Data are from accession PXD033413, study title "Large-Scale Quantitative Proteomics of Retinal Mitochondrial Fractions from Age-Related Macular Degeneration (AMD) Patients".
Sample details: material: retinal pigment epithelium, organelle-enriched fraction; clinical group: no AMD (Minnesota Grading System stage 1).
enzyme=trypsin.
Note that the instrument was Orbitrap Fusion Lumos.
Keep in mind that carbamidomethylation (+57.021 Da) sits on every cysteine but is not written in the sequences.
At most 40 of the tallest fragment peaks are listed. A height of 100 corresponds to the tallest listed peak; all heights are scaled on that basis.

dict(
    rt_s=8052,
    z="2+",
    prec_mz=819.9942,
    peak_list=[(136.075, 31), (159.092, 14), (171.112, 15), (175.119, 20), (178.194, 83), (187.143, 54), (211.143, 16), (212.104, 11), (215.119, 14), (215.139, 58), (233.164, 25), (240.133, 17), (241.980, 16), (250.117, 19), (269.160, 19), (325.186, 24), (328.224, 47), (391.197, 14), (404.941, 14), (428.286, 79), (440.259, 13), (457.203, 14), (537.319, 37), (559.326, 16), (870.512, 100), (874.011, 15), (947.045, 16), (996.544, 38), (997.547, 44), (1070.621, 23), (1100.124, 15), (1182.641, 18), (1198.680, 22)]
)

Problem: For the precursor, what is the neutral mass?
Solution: Mass (neutral) 1637.974 Da, computed as (m/z − 1.00728) × 2.

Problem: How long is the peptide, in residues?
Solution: The peptide has 15 residues.

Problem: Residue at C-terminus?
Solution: The residue is lysine (K).

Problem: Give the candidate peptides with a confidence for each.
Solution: TIIIQTVPTLMPLAK (confidence 99%)

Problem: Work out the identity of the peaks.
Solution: 187.143 a2, 211.143 internal PL, 215.139 b2, 328.224 b3, 428.286 y4, 559.326 y5, 870.512 y8, 1070.621 y10, 1198.680 y11

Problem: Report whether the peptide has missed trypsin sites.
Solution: Zero.

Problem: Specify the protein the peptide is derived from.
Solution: Cyclic AMP-dependent transcription factor ATF-6 alpha (ATF6, P18850), residues 202 to 216.

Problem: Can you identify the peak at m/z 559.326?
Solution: Ion y5 is the peak at m/z 559.326: the last 5 residues (MPLAK), charge 1+.

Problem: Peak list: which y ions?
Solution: y4, y5, y8, y10 and y11.